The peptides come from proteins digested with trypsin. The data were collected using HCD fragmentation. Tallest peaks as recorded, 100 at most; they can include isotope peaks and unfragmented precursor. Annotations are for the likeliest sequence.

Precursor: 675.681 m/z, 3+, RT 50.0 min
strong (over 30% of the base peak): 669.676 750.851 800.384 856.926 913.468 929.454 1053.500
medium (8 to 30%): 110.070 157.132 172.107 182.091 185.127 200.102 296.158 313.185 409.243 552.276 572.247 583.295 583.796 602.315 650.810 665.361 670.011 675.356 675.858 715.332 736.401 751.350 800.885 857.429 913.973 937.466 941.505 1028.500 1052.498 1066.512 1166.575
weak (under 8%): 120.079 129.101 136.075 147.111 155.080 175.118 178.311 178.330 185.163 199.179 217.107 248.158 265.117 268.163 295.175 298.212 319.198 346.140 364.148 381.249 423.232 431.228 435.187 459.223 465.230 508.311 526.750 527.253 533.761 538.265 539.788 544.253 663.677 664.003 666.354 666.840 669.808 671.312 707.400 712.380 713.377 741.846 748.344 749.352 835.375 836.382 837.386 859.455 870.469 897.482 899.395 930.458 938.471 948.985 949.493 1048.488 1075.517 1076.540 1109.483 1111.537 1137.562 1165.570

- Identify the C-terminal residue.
  K = lysine.

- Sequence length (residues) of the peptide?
  19 residues long.

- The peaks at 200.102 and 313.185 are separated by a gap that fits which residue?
  Here the gap is 113.083, a match for leucine or isoleucine (L/I) with its residue mass of 113.084.

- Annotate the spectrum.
  147.11: y1 +K | 248.16: y2 +T | 319.20: y3 +A | 602.32: y6 +PGE | 929.45: y9 +PTQ[Deamidated] | 465.23: y9^2 | 1066.51: y10 +H | 533.76: y10^2 | 1137.56: y11 +A | 650.81: y12^2 +Y | 715.33: y13^2 +E | 750.85: y14^2 +A | 800.38: y15^2 +V | 856.93: y16^2 +L | 913.47: y17^2 +I | 948.99: y18^2 +A | 200.10: b2 +QA | 313.19: b3 +I | 129.10: y1-H2O | 1048.49: y10-H2O | 741.85: y14-H2O^2 | 182.09: b2-H2O | 295.18: b3-H2O | 296.16: b3-NH3 | 409.24: b4-NH3 | 508.31: b5-NH3 | 707.40: b7-H2O | 870.47: b8-H2O | 941.51: b9-H2O | 539.79: b10-H2O^2 | 172.11: a2 | 669.68: precursor-H2O^3 | 155.08: internal PG | 157.13: internal AI-CO | 185.13: internal AI | 298.21: internal AIL | 346.14: internal AEY-H2O | 364.15: internal AEY | 435.19: internal AEYA | 110.07: immonium H | 136.08: immonium Y | 670.01: precursor-H2O^3 isotope | 751.35: y14^2 isotope | 800.89: y15^2 isotope | 857.43: y16^2 isotope | 913.97: y17^2 isotope | 930.46: y9 isotope | 949.49: y18^2 isotope

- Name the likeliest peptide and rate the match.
  QAILVAEYAHPTQ[Deamidated]PGEATK (confidence 99%)

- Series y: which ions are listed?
  y1, y2, y3, y6, y9, y10, y11, y12, y13, y14, y15, y16, y17 and y18.

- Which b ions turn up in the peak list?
  b2 and b3.

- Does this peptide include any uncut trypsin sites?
  Missed cleavages: none.